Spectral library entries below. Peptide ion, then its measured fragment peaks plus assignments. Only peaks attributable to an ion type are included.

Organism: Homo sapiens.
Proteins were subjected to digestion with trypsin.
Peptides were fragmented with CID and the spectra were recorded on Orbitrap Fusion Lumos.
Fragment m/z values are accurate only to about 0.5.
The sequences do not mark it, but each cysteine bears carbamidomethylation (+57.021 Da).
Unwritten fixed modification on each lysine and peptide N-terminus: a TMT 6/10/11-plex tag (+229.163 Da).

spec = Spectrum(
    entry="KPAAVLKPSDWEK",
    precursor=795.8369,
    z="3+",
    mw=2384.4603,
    mz=[587.41, 674.79, 684.63, 691.36, 698.42, 781.47, 848.34, 900.37, 990.46],
    y=[2594, 2177, 2766, 6024, 2877, 3290, 10000, 5266, 3833],
    ion=["b1", "y7^2", "b2", "y3", "b7^2", "b9-H2O^2", "b10^2", "y12^2", "y6"]
)
Confidence: very likely

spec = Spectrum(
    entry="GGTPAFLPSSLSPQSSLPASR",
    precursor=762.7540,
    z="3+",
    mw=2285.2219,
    mz=[430.22, 431.18, 437.31, 471.98, 543.32, 613.34, 620.58, 629.54, 630.39, 672.71, 698.53, 707.62, 732.40, 829.15, 872.72, 873.47, 874.45, 920.22, 929.25, 942.51, 943.47, 1029.44, 1030.47, 1344.68, 1345.70],
    y=[10000, 1936, 1671, 2250, 1824, 1186, 6016, 2585, 1216, 4775, 2272, 4285, 1246, 1903, 1522, 7827, 3298, 7437, 4338, 3987, 2247, 4241, 2971, 1436, 1203],
    ion=["y4", "y4 M+1", "b7^2", "y9^2", "y5", "b5", "b11-H2O^2", "b11^2", "y6", "b12^2", "y14-H2O^2", "y14^2", "a6", "b15^2", "b16^2 or y17^2", "b7", "b7 M+1", "b17-H2O^2", "b17^2", "y9", "y9 M+1", "y10", "y10 M+1", "b12", "b12 M+1"]
)
Confidence: near certain

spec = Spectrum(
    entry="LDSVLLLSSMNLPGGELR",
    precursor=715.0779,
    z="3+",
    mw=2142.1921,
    mz=[288.17, 492.49, 570.51, 579.42, 628.36, 629.31, 636.08, 702.06, 741.45, 742.39, 758.44, 807.17, 855.48, 856.42, 870.56, 871.63, 928.76, 983.61, 984.66, 1070.65, 1160.60],
    y=[641, 2939, 2074, 428, 10000, 3637, 2623, 753, 1191, 498, 9439, 441, 2171, 909, 1098, 570, 394, 1207, 798, 396, 394],
    ion=["y2", "b7^2", "b9-H2O^2", "b9^2", "y6", "y6 M+1", "b10-H2O^2", "b11^2", "y7", "y7 M+1", "b12^2", "b13^2", "y8", "y8 M+1", "b6", "b6 M+1", "b16^2", "b7", "b7 M+1", "b8", "y11"]
)
Confidence: near certain